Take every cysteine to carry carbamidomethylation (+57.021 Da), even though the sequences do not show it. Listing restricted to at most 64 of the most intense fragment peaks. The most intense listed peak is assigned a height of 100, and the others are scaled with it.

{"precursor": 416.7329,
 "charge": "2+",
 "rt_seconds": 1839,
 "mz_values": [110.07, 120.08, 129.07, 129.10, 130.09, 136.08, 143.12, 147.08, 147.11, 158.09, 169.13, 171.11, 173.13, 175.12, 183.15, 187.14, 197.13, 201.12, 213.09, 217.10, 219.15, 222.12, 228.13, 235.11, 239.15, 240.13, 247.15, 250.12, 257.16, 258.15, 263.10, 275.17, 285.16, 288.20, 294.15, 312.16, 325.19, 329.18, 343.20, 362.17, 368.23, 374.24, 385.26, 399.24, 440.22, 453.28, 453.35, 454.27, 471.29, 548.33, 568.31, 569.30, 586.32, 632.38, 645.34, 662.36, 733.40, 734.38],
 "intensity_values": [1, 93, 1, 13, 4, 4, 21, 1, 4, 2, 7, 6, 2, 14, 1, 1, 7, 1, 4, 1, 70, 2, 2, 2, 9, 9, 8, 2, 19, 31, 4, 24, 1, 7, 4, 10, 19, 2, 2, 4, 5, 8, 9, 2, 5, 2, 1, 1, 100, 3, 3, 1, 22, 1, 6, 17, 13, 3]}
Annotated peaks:
mz,ion
120.08,Imm-F
129.10,y1-18
130.09,y1-17
147.11,y1
169.13,internal-PV-28
197.13,internal-PV
213.09,internal-DP
219.15,a2
228.13,internal-VQ
235.11,internal-FD-28
247.15,b2
257.16,y2-18
258.15,y2-17
263.10,internal-FD
275.17,y2
312.16,internal-DPV
325.19,internal-PVQ
362.17,b3
374.24,y3
440.22,internal-DPVQ
453.28,y4-18
454.27,y4-17
471.29,y4
568.31,y5-18
569.30,y5-17
586.32,y5
733.40,y6
Peptide call: VFDPVQK (confidence 0.99)
Mods: none
Chemical formula: C39H61N9O11
Matched intensity: 77%
Source protein: Metastasis-associated protein MTA2 (MTA2, O94776)
Residues the ladder does not order: none

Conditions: Derived from Homo sapiens. Which fragmentation method? HCD.